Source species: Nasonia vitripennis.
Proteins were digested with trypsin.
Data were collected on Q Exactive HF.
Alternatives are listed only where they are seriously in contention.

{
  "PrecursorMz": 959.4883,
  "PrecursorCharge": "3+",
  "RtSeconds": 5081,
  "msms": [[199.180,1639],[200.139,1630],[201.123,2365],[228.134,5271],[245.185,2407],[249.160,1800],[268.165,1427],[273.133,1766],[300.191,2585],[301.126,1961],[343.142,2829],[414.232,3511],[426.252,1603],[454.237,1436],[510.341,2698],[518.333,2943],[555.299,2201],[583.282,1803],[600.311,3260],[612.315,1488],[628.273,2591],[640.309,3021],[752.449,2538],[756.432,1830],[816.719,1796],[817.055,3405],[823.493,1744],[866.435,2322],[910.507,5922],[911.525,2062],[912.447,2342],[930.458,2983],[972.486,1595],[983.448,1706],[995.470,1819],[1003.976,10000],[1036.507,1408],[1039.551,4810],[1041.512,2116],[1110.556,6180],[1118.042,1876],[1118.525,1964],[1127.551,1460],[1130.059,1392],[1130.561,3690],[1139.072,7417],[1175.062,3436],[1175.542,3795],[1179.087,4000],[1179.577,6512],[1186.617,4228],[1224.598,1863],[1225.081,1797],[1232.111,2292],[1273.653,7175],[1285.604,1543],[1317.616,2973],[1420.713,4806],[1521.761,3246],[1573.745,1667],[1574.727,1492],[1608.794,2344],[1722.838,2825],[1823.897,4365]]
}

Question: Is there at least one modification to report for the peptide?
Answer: Nope.

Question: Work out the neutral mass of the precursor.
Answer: 2875.443 Da; that is (m/z − 1.00728) times 3.

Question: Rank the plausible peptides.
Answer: SVLNWGPLWTNSTFSFESANQHLLK
Certainty: 0.99

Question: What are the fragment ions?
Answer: 200.139 (int(LN-CO)), 228.134 (int(LN)), 268.165 (int(GPL)), 300.191 (b3), 414.232 (b4), 510.341 (y4), 583.282 (b5-NH3), 600.311 (b5), 612.315 (int(PLWTN)), 640.309 (b6-NH3), 752.449 (y6), 823.493 (y7), 910.507 (y8), 912.447 (y16 2+), 1036.507 (b9-NH3), 1039.551 (y9), 1110.556 (y19 2+), 1130.059 (y20-H2O 2+), 1130.561 (y20-NH3 2+), 1139.072 (y20 2+), 1186.617 (y10), 1232.111 (y21 2+), 1273.653 (y11), 1420.713 (y12), 1521.761 (y13), 1608.794 (y14), 1722.838 (y15), 1823.897 (y16)